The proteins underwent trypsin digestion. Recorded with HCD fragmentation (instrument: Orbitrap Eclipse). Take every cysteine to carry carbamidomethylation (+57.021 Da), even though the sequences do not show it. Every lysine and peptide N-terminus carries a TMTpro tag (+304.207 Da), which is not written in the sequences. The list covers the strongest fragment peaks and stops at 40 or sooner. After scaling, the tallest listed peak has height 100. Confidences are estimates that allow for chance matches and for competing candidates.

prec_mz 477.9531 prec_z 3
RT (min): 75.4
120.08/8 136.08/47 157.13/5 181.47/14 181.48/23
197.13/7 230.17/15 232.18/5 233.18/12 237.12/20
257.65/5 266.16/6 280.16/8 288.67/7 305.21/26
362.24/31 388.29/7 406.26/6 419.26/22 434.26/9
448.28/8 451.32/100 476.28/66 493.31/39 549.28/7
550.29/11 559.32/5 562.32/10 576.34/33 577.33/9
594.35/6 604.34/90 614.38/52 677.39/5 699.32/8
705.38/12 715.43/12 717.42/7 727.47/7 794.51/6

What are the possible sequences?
{"GGGQITYK": "95%", "GNTQIYK": "5%"}
More than one peptide fits the precursor and some of the fragments.

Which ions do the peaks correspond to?
451.32 [y1], 604.34 [b4], 476.28 [b3], 614.38 [y2], 136.08 [Imm-Y], 576.34 [a4], 362.24 [b1], 305.21 [cleaved tag], 419.26 [b2], 715.43 [y3], 448.28 [a3], 717.42 [b5]

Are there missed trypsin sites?
Zero missed sites.